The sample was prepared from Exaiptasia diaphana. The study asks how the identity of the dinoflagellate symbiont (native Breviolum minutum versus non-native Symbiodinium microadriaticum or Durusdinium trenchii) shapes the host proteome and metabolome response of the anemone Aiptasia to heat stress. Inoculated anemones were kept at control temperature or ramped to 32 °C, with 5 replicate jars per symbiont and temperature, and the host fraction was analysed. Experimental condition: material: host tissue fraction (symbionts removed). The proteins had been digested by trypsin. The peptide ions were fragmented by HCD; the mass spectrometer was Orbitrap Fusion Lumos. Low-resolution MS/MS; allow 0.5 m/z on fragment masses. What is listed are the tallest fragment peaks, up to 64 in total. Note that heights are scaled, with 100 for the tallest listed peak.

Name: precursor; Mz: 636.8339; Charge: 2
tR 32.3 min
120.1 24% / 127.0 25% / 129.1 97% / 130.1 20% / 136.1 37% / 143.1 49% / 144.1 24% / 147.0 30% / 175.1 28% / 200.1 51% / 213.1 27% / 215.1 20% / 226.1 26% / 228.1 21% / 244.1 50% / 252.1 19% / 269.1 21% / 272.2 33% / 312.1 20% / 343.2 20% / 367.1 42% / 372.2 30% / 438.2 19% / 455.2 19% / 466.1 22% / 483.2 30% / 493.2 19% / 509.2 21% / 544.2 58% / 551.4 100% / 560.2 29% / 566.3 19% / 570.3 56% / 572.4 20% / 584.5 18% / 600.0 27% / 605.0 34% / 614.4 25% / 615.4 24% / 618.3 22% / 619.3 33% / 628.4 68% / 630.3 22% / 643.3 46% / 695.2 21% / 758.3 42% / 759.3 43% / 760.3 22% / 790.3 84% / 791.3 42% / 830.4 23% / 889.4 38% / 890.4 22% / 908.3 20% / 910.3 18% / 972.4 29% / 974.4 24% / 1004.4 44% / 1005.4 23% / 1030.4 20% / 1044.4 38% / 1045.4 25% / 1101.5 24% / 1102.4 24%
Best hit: (+57.02)-NPDVFVGDKPK, possible
Measured neutral mass: 1271.653 Da
Peak annotations:
551.4: y10++
129.1: y1-H2O
790.3: y7
544.2: y5
244.1: y2
643.3: y6
1004.4: y9
367.1: b3-NH3
791.3: y7 isotope
889.4: y8
483.2: b4
372.2: y3
147.0: y1
226.1: y2-H2O
120.1: imm(F)
1101.5: y10
1005.4: y9 isotope
890.4: y8 isotope
630.3: b5
466.1: b4-NH3
269.1: b2
455.2: a4
252.1: b2-NH3